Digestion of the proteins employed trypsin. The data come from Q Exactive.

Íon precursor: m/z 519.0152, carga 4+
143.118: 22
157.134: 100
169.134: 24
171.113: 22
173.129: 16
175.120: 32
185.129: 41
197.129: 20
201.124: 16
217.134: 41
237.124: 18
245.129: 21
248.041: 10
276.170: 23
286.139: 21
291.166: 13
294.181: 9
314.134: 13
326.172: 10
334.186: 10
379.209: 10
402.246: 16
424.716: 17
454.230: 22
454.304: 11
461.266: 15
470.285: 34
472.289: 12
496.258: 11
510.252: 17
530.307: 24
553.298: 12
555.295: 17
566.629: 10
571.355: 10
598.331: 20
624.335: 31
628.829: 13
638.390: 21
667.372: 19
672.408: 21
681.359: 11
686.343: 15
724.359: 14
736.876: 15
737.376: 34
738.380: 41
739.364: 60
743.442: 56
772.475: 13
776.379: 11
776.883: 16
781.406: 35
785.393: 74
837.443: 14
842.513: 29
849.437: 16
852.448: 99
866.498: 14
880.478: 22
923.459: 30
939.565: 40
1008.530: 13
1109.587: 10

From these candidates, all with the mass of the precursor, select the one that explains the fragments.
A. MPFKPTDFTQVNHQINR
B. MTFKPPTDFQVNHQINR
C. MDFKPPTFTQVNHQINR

Choice A, MPFKPTDFTQVNHQINR. Number of matched b and y ions: 16 for A, 9 for B and 11 for C.

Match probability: 99%
Peak identities: 785.39 [y13++]; 781.41 [y6+]; 175.12 [y1+]; 530.31 [y4+]; 880.48 [y7+]; 667.37 [y5+]; 555.30 [y9++]; 402.25 [y3+]; 776.88 [y13-NH3++]; 849.44 [y14++]; 736.88 [y12++]; 686.34 [y11++]; 628.83 [y10++]; 1008.53 [y8+]; 314.13 [int. PTD]; 776.38 [y13-H2O++]; 496.26 [y8-NH3++]; 1109.59 [y9+]; 334.19 [y5++]; 566.63 [y14+++]; 379.21 [int. HQI]